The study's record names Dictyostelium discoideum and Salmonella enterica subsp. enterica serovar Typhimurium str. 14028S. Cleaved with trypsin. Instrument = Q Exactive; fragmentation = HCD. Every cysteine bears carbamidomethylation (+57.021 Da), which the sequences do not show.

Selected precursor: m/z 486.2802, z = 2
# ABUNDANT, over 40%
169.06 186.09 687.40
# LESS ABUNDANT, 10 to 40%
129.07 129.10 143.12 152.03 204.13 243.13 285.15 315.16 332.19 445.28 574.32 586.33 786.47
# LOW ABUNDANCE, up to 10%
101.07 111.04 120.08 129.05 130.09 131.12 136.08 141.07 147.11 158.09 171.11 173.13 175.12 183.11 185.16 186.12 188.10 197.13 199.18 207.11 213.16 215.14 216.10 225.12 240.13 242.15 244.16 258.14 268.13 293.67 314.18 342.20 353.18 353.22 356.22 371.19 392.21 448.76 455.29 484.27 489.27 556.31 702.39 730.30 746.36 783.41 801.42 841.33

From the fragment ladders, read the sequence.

The precursor sits at m/z 486.2802 with charge 2+, so the neutral mass is 970.546 Da.

y ladder from the C-terminus, baseline water + proton = 19.018:
y1 147.11: +128.09 = K
y2 204.13: +57.02 = G
y3 332.19: +128.06 = Q
y4 445.28: +113.09 = L/I
y5 574.32: +129.04 = E
y6 687.40: +113.08 = L/I
y7 786.47: +99.07 = V
Delta mass, final y ion to intact peptide (MH+): 185.08 = possibly A + N, or G + Q (order not shown)

b-ion series, N-terminus onward, starting at 1.007 (a proton):
b2 186.09: +185.08 = possibly A + N, or G + Q (order not shown)
b3 285.15: +99.06 = V

Partial sequence: [gap 185.08]VLELQGK. Leu and Ile weigh the same, so both are written L.

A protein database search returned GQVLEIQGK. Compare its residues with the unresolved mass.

185.08 Da is GQ, whose residues add up to 185.080.
Total: 970.545 Da calculated, 970.546 Da from the precursor.

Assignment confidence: firm
Matched peaks:
* 147.11 = y1
* 204.13 = y2
* 332.19 = y3
* 445.28 = y4
* 574.32 = y5
* 687.40 = y6
* 786.47 = y7
* 186.09 = b2
* 285.15 = b3
* 129.10 = y1-18
* 130.09 = y1-17
* 314.18 = y3-18
* 315.16 = y3-17
* 556.31 = y5-18
* 448.76 = y8-18(2+)
* 169.06 = b2-17
* 268.13 = b3-17
* 158.09 = a2
* 185.16 = internal VL-28
* 213.16 = internal VL
* 215.14 = internal LE-28
* 225.12 = internal LE-18
* 242.15 = internal IQ
* 243.13 = internal LE
* 342.20 = internal VLE
* 353.18 = internal EIQ-18
* 356.22 = internal LEI
* 371.19 = internal EIQ
* 455.29 = internal VLEI
* 484.27 = internal LEIQ
* 101.07 = immonium Q